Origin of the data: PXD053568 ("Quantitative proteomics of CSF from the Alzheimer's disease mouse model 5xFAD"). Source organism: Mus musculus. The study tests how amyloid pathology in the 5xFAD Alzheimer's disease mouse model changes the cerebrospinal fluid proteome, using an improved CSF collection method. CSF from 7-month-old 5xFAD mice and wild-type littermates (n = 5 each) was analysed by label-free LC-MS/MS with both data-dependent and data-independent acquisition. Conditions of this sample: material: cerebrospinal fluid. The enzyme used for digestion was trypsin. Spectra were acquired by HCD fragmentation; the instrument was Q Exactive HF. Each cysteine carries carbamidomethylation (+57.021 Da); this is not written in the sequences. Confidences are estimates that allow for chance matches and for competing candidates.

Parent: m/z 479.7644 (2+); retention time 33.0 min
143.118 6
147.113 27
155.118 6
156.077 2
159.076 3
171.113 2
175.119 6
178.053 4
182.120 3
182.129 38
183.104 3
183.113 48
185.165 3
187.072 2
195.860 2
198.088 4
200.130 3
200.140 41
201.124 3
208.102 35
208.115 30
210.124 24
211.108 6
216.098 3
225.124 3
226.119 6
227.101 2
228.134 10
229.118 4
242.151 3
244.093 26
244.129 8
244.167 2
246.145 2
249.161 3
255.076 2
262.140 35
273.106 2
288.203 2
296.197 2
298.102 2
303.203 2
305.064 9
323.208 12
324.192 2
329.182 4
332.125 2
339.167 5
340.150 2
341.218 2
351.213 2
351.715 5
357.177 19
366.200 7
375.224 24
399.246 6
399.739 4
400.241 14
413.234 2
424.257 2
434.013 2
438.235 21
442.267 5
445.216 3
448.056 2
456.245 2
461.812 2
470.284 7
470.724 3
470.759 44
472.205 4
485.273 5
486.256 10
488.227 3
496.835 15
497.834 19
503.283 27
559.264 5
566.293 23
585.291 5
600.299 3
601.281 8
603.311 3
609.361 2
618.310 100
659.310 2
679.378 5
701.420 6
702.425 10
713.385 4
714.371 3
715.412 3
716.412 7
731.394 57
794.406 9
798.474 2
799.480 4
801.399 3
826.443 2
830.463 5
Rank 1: QVLN(+0.98)QIDK (almost certain)
Modifications: deamidation on N4
Precursor mass error: +1.2 ppm
Share of listed intensity explained: 59%
Bond coverage: 7 of 7
From protein: Alpha-2-HS-glycoprotein (Ahsg, P29699)
Residues whose order the peaks leave open: none
Fragment annotation: y1 = 147.11 | a2 = 200.14 | internal LN(+0.98)-CO = 201.12 | b2-H2O = 210.12 | b2-NH3 = 211.11 | internal N(+0.98)Q-CO = 216.10 | b2 = 228.13 | internal LN(+0.98) = 229.12 | internal QI = 242.15 | internal N(+0.98)Q = 244.09 | y2-H2O = 244.13 | y2 = 262.14 | b3-H2O = 323.21 | b3-NH3 = 324.19 | b3 = 341.22 | internal LN(+0.98)Q = 357.18 | y6^2 = 366.20 | y3 = 375.22 | b4-H2O = 438.24 | b4 = 456.25 | precursor-H2O^2 = 470.76 | internal N(+0.98)QID = 472.21 | y4-H2O = 485.27 | y4-NH3 = 486.26 | y4 = 503.28 | b5-H2O = 566.29 | y5-H2O = 600.30 | y5-NH3 = 601.28 | y5 = 618.31 | b6-H2O = 679.38 | y6-H2O = 713.39 | y6-NH3 = 714.37 | y6 = 731.39 | b7-H2O = 794.41 | y7 = 830.46